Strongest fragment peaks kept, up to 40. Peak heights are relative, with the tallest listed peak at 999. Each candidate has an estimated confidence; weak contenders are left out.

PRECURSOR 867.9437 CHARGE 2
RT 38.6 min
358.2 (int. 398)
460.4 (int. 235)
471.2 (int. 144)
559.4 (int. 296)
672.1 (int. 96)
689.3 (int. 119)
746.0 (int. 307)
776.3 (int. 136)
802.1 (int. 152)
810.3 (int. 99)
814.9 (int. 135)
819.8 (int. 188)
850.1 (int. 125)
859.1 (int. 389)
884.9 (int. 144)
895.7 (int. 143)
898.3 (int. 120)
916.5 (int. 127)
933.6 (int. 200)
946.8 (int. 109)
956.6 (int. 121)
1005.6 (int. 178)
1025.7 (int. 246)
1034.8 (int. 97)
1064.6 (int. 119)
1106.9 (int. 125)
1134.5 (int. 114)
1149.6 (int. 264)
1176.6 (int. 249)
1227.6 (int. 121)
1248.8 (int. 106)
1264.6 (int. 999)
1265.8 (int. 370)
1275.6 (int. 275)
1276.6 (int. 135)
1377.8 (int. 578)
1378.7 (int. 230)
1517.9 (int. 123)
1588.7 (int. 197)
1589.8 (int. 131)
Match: DEIIDDTNFIVELAK (confidence 0.99)
Modified residues: none
Elemental formula: C77H123N17O28
Calculated monoisotopic mass: 1733.8723 Da
Error: +0.3 ppm
Matched intensity: 69%
Order not fixed by the main ion series: D1-E2, N8-I10, E12-A14
Annotated peaks:
358.2 (int. 398) b3
460.4 (int. 235) y4
471.2 (int. 144) b4
559.4 (int. 296) y5
672.1 (int. 96) ?
689.3 (int. 119) y12(2+)
746.0 (int. 307) y13(2+)
776.3 (int. 136) ?
802.1 (int. 152) ?
810.3 (int. 99) ?
814.9 (int. 135) ?
819.8 (int. 188) ?
850.1 (int. 125) ?
859.1 (int. 389) prec-H2O(2+)
884.9 (int. 144) ?
895.7 (int. 143) ?
898.3 (int. 120) b8-H2O
916.5 (int. 127) y8-NH3 or b8
933.6 (int. 200) y8
946.8 (int. 109) ?
956.6 (int. 121) ?
1005.6 (int. 178) ?
1025.7 (int. 246) ?
1034.8 (int. 97) y9
1064.6 (int. 119) ?
1106.9 (int. 125) ?
1134.5 (int. 114) ?
1149.6 (int. 264) y10
1176.6 (int. 249) b10
1227.6 (int. 121) ?
1248.8 (int. 106) ?
1264.6 (int. 999) y11
1265.8 (int. 370) y11 iso1
1275.6 (int. 275) b11
1276.6 (int. 135) b11 iso1
1377.8 (int. 578) y12
1378.7 (int. 230) y12 iso1
1517.9 (int. 123) ?
1588.7 (int. 197) b14
1589.8 (int. 131) b14 iso1

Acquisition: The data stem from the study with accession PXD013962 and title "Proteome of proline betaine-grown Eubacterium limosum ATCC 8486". Sample species: Eubacterium limosum. Conditions of this sample: strain: ATCC 8486; material: cells; medium: defined medium with 50 mM proline betaine; treatment: growth substrate proline betaine. Cleavage enzyme: trypsin. MS/MS acquired on Orbitrap Fusion. Fragment m/z values are accurate only to about 0.5.